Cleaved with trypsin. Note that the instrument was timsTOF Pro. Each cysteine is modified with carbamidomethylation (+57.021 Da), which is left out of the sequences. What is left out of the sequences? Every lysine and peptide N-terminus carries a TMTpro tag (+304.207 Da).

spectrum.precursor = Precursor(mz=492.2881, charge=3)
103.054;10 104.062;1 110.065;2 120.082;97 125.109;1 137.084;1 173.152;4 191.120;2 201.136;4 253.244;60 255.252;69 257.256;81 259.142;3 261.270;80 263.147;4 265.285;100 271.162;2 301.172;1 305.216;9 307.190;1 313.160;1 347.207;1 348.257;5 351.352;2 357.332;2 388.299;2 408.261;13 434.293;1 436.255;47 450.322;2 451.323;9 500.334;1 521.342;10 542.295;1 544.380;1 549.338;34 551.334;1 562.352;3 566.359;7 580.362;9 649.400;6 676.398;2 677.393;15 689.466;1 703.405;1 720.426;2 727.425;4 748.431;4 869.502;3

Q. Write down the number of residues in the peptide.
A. Its length is 7 residues.

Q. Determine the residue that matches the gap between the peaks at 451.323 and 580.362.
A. Between the peaks lies a gap of 129.039, matching glutamate (E), for which the residue mass is 129.043.

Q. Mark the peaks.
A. 451.323 -> y1; 580.362 -> y2; 727.425 -> y3; 347.207 -> y6³⁺; 436.255 -> b1; 549.338 -> b2; 677.393 -> b3; 748.431 -> b4; 434.293 -> y1-NH3; 562.352 -> y2-H2O; 408.261 -> a1; 521.342 -> a2; 649.400 -> a3; 120.082 -> Imm-F; 305.216 -> intact tag

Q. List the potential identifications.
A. MLQAFEK
ID confidence: 0.99